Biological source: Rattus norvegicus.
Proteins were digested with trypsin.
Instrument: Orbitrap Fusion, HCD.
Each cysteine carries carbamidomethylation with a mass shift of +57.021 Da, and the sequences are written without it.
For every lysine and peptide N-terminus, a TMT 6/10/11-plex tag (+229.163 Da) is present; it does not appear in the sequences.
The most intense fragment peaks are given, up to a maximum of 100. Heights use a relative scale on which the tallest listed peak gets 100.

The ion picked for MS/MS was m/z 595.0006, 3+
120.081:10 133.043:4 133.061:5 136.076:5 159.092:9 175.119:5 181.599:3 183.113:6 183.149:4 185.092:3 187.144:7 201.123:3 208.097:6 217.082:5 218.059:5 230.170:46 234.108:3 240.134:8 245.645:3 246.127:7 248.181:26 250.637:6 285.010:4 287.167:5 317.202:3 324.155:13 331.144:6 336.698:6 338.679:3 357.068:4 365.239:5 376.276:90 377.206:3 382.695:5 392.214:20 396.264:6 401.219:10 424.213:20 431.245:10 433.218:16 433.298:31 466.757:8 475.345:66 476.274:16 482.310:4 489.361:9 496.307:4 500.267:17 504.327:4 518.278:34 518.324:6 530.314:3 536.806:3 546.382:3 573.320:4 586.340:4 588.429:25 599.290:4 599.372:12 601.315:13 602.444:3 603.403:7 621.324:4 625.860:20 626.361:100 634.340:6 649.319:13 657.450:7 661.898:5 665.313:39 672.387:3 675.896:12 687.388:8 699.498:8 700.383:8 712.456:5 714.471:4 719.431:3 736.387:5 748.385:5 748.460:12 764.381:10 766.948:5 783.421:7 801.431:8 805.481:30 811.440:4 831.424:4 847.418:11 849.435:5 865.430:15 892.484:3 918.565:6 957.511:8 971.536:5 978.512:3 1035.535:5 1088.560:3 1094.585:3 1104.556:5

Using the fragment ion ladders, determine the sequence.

Precursor at m/z 595.0006 and 3+, hence neutral mass 1781.980 Da.

Stepping through the y ions from the C-terminus, beginning from water plus a proton (19.018):
y1 376.276: +357.258 = K(+229.16)
y2 475.345: +99.069 = V
y3 588.429: +113.084 = L/I
y4 748.460: +160.031 = C(+57.02)
y5 805.481: +57.021 = G
y6 918.565: +113.084 = L/I
Delta (MH+ - last y): 864.42 = residues left unassigned

Reading from the N-terminal end, the b series starts at a proton (1.007):
b1 317.202: +316.195 = S with the terminal +229.16
b2 431.245: +114.043 = N
b3 518.278: +87.033 = S
b4 665.313: +147.035 = M(+15.99)
b5 764.381: +99.068 = V
b6 865.430: +101.049 = T
b7 978.512: +113.082 = L/I
b8 1035.535: +57.023 = G

The spectrum is assigned to SNSM[+15.9949]VTLGCLVK, calculated mass 1781.979 Da. The ladders do not distinguish L from I.

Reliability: almost certain, 99%
Labelled peaks:
376.276	y1
475.345	y2
588.429	y3
748.460	y4
805.481	y5
918.565	y6
317.202	b1
431.245	b2
518.278	b3
665.313	b4
764.381	b5
865.430	b6
978.512	b7
1035.535	b8
500.267	b3-H2O
601.315	b4-CH4SO
700.383	b5-CH4SO
801.431	b6-CH4SO
847.418	b6-H2O
971.536	b8-CH4SO
736.387	a5
331.144	internal-LGC
133.043	imm C(cam)
230.170	intact tag